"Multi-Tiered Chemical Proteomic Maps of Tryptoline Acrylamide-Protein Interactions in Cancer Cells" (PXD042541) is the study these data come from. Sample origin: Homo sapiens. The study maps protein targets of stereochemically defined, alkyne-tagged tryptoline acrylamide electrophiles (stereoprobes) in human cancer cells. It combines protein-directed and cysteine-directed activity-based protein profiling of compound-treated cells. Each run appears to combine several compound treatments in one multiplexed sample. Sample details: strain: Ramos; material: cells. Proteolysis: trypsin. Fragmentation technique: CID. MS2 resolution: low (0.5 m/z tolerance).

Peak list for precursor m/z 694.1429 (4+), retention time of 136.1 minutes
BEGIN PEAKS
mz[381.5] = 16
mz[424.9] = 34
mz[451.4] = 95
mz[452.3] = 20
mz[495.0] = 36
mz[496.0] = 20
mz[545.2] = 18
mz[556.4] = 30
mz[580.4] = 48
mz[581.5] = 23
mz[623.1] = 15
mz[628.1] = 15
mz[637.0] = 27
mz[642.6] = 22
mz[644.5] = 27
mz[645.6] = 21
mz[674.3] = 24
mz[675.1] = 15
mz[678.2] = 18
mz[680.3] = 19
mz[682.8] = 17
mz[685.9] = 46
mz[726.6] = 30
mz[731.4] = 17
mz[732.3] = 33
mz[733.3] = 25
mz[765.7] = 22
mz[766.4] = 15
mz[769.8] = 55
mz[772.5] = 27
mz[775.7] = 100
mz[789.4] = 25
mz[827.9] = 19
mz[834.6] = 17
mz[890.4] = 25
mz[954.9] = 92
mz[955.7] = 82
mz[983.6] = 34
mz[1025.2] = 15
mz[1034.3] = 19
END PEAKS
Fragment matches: 451.4 -> y1 +K(+304.21) | 580.4 -> y2 +E | 775.7 -> b4 | 644.5 -> b9^2 | 890.4 -> b13^2 | 954.9 -> b14^2 +E | 452.3 -> y1+i | 581.5 -> y2+i
Proposed sequence: (+304.21)-QNLDTIVQAIQHIEGTQEK(+304.21)
How sure: 90%
Modifications: a TMTpro tag on the N-terminus and a TMTpro tag on K19; Error: +5.7 ppm; Matched intensity: 34%; Cleavages seen: 6 of 18; Source protein: Transcription factor AP-4 (TFAP4, Q01664); Location: 267-285; Protein's organism: Homo sapiens; Measured neutral mass: 2772.542 Da; Order not fixed by the main ion series: Q1-D4, T5-A9, I10-I13, G15-Q17